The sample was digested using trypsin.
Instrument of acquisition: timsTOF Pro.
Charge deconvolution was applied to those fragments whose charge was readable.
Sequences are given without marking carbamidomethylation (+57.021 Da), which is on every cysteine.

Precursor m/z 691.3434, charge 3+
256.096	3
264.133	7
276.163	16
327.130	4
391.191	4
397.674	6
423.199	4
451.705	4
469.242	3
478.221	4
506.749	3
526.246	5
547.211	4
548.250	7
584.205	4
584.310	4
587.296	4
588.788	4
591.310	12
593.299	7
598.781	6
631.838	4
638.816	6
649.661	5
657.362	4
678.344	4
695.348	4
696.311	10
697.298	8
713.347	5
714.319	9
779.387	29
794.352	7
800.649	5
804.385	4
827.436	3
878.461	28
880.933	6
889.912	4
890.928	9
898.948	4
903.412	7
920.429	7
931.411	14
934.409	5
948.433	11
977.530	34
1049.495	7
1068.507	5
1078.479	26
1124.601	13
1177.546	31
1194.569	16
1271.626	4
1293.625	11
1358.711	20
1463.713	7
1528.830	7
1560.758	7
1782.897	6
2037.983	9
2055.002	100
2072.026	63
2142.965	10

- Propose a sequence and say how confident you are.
  1) QYHDGLPHFVVTSISDTR	secure, 99%

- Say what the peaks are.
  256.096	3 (?)
264.133	7 (a2)
276.163	16 (y2)
327.130	4 (?)
391.191	4 (y3)
397.674	6 (b7-NH3++)
423.199	4 (internal HDGL)
451.705	4 (?)
469.242	3 (?)
478.221	4 (y4)
506.749	3 (?)
526.246	5 (?)
547.211	4 (?)
548.250	7 (b9++)
584.205	4 (b5-NH3)
584.310	4 (?)
587.296	4 (?)
588.788	4 (b10-H2O++)
591.310	12 (y5)
593.299	7 (?)
598.781	6 (?)
631.838	4 (?)
638.816	6 (b11-NH3++)
649.661	5 (?)
657.362	4 (?)
678.344	4 (y6)
695.348	4 (?)
696.311	10 (b6-H2O)
697.298	8 (b6-NH3)
713.347	5 (?)
714.319	9 (b6)
779.387	29 (y7)
794.352	7 (b7-NH3)
800.649	5 (?)
804.385	4 (?)
827.436	3 (?)
878.461	28 (y8)
880.933	6 (?)
889.912	4 (b16-H2O++)
890.928	9 (?)
898.948	4 (b16++)
903.412	7 (?)
920.429	7 (?)
931.411	14 (b8-NH3)
934.409	5 (?)
948.433	11 (b8)
977.530	34 (y9)
1049.495	7 (?)
1068.507	5 (?)
1078.479	26 (b9-NH3)
1124.601	13 (y10)
1177.546	31 (b10-NH3)
1194.569	16 (b10)
1271.626	4 (?)
1293.625	11 (b11)
1358.711	20 (y12)
1463.713	7 (b13-H2O)
1528.830	7 (y14)
1560.758	7 (?)
1782.897	6 (?)
2037.983	9 (?)
2055.002	100 (?)
2072.026	63 (prec)
2142.965	10 (?)

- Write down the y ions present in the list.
  y2, y3, y4, y5, y6, y7, y8, y9, y10, y12 and y14.

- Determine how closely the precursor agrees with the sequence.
  The error is -1.9 ppm relative to the theoretical m/z of 691.3447.

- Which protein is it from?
  Laminin subunit alpha-4 (Lama4, P97927), residues 1301 to 1318.

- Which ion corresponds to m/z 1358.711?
  Assignment for m/z 1358.711: y12, i.e. the last 12 residues (PHFVVTSISDTR), charge 1+.